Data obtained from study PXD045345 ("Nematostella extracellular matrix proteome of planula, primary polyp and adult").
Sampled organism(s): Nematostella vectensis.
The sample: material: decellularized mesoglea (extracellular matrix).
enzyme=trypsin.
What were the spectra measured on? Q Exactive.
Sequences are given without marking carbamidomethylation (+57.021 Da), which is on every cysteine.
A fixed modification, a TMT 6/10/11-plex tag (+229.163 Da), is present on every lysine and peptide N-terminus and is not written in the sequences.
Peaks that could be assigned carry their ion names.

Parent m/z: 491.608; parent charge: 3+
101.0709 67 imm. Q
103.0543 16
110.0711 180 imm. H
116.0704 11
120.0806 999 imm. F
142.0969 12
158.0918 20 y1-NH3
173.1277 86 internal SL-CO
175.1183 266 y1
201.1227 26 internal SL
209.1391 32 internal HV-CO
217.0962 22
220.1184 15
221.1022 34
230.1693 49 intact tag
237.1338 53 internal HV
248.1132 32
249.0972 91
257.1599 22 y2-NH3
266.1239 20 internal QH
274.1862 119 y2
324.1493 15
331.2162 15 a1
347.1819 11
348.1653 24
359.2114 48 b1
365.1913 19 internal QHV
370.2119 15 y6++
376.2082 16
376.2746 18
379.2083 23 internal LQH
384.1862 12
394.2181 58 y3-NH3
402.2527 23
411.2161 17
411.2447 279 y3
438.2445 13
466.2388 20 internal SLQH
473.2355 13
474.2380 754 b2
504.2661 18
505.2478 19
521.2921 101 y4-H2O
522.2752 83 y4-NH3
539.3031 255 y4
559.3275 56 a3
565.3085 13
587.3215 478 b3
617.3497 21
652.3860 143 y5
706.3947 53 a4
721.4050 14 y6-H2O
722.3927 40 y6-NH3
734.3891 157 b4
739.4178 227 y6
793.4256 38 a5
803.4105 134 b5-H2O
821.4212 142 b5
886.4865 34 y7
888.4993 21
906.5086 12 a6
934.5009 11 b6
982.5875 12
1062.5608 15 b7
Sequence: EDLFSLQHVR
Probability correct: 0.99
Other candidates: none close
Mods: only the fixed ones; Calculated monoisotopic mass: 1471.7986 Da; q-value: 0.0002; Precursor neutral mass: 1471.802 Da; Order not fixed by the main ion series: none